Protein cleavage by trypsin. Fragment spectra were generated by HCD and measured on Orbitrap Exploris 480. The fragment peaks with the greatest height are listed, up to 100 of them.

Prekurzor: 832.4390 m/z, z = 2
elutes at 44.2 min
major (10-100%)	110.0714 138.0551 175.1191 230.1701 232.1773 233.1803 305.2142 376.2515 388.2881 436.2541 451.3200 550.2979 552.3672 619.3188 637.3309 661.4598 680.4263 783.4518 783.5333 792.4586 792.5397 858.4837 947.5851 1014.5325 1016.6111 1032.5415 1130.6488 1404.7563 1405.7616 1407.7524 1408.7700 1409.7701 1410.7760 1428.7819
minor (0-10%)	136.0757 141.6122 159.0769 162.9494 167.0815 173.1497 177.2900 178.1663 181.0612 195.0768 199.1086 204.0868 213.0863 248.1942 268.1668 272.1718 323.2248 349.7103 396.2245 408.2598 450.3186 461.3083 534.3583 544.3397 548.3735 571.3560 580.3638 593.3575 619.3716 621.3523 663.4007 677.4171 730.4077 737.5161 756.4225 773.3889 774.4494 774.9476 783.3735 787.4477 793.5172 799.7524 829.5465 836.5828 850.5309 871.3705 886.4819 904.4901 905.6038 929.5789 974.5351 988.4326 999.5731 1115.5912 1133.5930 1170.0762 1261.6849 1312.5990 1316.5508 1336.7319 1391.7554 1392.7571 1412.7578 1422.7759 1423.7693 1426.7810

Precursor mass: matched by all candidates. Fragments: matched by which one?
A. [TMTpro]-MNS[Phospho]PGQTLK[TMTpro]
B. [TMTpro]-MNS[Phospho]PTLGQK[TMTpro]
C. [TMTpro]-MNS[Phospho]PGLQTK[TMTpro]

The answer is C. In terms of matched b and y ions, the counts are 7 for A, 5 for B and 9 for C.

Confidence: 99%
Annotated peaks:
268.1668 → PGL internal
305.2142 → intact tag
396.2245 → PGLQ internal
408.2598 → a1
436.2541 → b1
451.3200 → y1
534.3583 → y2-H2O
550.2979 → b2
552.3672 → y2
619.3188 → b3-H3PO4
663.4007 → y3-NH3
680.4263 → y3
773.3889 → b5-H3PO4
783.4518 → prec-H3PO4(2+)
793.5172 → y4
850.5309 → y5
871.3705 → b5
886.4819 → b6-H3PO4
929.5789 → y6-H2O
947.5851 → y6
1014.5325 → b7-H3PO4
1016.6111 → y7-H3PO4
1115.5912 → b8-H3PO4
1130.6488 → y8-H3PO4